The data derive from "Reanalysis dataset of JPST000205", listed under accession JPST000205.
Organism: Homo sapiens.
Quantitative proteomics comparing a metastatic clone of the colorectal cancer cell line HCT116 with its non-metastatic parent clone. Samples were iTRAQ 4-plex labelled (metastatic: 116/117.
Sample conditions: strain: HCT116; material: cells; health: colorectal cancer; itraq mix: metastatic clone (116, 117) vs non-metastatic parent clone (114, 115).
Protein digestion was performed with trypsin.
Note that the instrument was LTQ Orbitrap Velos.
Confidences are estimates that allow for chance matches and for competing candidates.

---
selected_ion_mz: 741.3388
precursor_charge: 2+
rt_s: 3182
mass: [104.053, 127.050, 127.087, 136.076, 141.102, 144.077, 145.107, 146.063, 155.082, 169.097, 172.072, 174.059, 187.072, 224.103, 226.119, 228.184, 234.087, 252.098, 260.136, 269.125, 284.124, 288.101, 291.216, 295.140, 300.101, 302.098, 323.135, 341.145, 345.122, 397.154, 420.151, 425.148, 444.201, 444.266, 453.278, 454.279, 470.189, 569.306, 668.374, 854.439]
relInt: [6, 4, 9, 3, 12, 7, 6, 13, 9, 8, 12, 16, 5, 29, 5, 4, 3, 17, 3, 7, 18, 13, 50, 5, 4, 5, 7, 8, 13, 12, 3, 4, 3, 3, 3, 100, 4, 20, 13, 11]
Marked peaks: 291.216 = y1 +K(itraq4), 454.279 = y2 +Y, 569.306 = y3 +D, 668.374 = y4 +V, 854.439 = y6 +GE, 174.059 = b1 +(ac)-M, 288.101 = b2 +N, 345.122 = b3 +G, 425.148 = b4-NH3, 146.063 = a1, 127.087 = int GP-CO, 141.102 = int PA-CO, 144.077 = int NG-CO, 155.082 = int GP, 169.097 = int PA, 172.072 = int NG, 187.072 = int AD, 226.119 = int GPA, 269.125 = int NGP, 284.124 = int PAD, 302.098 = int DGE, 341.145 = int GPAD, 470.189 = int PADGE, 104.053 = immonium M, 136.076 = immonium Y
Candidate sequences:
- (ac)-MNGPADGEVDYK(itraq4) (confidence 99%)
PTMs: acetylation on the N-terminus and an iTRAQ 4-plex tag on K12
Calculated monoisotopic mass: 1480.6626 Da
Precursor error: +0.3 ppm
Share of listed intensity explained: 78%
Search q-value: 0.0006
Protein match: INO80 complex subunit E (INO80E, Q8NBZ0)
Residues: 1-12
Species: Homo sapiens